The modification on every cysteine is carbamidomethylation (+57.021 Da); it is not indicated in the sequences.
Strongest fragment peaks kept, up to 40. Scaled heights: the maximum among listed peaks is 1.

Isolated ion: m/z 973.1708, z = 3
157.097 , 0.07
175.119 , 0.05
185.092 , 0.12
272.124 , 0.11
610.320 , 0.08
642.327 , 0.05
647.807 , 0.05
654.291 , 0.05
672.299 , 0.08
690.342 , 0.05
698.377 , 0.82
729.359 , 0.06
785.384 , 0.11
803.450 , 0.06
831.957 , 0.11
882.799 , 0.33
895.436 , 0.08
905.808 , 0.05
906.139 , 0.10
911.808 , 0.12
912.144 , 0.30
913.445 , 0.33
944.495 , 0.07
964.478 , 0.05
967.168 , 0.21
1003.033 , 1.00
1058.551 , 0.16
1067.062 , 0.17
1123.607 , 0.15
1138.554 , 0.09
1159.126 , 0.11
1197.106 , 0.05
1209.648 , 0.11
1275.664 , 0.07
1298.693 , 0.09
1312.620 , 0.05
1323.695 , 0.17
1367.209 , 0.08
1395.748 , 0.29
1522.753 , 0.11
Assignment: SPSPMTALQPGSTGPLPPADDKLEELIR (probable, 90%)
Modifications: none
Chemical formula: C127H209N33O43S
Calculated mass: 2916.4903 Da
Mass error: +0.1 ppm
Bonds covered: 12 of 27
Measured neutral mass: 2916.491 Da
Identified fragments:
| m/z | ion |
|---|---|
| 157.097 | a(2) |
| 175.119 | y(1) |
| 185.092 | b(2) |
| 272.124 | b(3) |
| 642.327 | internal PMTALQ |
| 654.291 | b(7)-H2O |
| 672.299 | b(7) |
| 698.377 | y(12)(2+) |
| 785.384 | b(8) |
| 803.450 | y(14)(2+) |
| 831.957 | y(15)(2+) |
| 882.799 | y(25)(3+) |
| 895.436 | b(9)-H2O |
| 911.808 | y(26)(3+) |
| 912.144 | y(26)(3+)+i |
| 913.445 | b(9) |
| 967.168 | parent-H2O(3+) |
| 1003.033 | y(19)(2+) |
| 1058.551 | y(20)-NH3(2+) |
| 1067.062 | y(20)(2+) |
| 1123.607 | y(21)(2+) |
| 1159.126 | y(22)(2+) |
| 1209.648 | y(23)(2+) |
| 1298.693 | y(11) |
| 1312.620 | b(14) |
| 1323.695 | y(25)(2+) |
| 1367.209 | y(26)(2+) |
| 1395.748 | y(12) |
| 1522.753 | b(16) |

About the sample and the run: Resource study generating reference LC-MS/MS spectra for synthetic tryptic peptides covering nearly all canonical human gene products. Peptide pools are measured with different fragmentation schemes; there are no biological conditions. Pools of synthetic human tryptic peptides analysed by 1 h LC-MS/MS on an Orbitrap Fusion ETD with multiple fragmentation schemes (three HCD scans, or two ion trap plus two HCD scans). The sample: run type: standard. Fragmentation used: HCD. Sample: chemically synthesised peptides.